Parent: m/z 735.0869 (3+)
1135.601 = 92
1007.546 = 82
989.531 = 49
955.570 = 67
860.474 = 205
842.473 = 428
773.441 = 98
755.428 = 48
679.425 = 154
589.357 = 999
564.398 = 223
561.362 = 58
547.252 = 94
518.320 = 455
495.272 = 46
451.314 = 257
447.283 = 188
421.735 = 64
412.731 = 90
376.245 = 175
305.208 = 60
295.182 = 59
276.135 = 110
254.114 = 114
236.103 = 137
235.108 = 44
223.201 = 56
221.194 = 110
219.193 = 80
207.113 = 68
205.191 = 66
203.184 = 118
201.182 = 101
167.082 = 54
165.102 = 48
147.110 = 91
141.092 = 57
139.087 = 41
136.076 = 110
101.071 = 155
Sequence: [iTRAQ8plex]-AAAAPSSFQLLYDLK[iTRAQ8plex] (secure)
Error: -5.5 ppm
Matched intensity: 67%
Bond coverage: 12 of 14
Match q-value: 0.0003
Observed mass: 2202.239 Da
Stretches of unproven order: P5-S6, L11-Y12
Fragment ions:
451.31  y1
564.40  y2
679.43  y3
955.57  y5
376.25  b1
447.28  b2
518.32  b3
589.36  b4
773.44  b6
860.47  b7
1007.55  b8
1135.60  b9
755.43  b6-H2O
989.53  b8-H2O
561.36  a4
207.11  internal SF-CO
235.11  internal SF
276.14  internal FQ
547.25  internal PSSFQ
101.07  imm(Q)
136.08  imm(Y)

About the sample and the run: The sample was prepared from Capra hircus. Experimental condition: strain: Anhui white goat; material: ovary; itraq mix: prepubertal and pubertal ovaries. The protease used was trypsin. The instrument used was Q Exactive HF.